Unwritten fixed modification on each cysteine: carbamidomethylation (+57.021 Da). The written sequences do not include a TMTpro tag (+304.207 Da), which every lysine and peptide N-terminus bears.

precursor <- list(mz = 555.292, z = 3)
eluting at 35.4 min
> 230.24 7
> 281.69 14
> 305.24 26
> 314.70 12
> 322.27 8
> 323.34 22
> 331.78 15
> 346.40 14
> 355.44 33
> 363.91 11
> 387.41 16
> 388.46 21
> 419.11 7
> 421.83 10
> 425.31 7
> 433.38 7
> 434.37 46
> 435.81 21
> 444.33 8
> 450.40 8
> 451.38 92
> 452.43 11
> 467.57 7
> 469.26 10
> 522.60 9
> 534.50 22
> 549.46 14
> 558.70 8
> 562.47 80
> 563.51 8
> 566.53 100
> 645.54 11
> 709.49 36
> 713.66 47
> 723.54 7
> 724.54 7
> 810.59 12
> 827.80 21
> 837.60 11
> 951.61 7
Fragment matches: b3++ 355.44 | y1-H2O+ 433.38 | b1+ 434.37 | y1+ 451.38 | y1+ M+1 452.43 | b5-H2O++ 467.57 | a2+ 534.50 | b2+ 562.47 | b2+ M+1 563.51 | y2+ 566.53 | b3+ 709.49 | y3+ 713.66 | y4-NH3+ 810.59 | b4+ 837.60 | b5+ 951.61
Peptide call: EQM[Oxidation]QNFDK (0.99)
Modified residues: oxidation on M3 | Measured neutral mass: 1662.854 Da

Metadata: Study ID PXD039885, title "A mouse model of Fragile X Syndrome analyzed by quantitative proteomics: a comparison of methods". Origin (species): Mus musculus. Recorded for this sample: material: cerebellum; tmt mix: wild type and Fmr1 knockout. The protease here was trypsin. Recorded with HCD fragmentation (instrument: Orbitrap Eclipse). The fragment scans are low resolution (about ±0.5 m/z).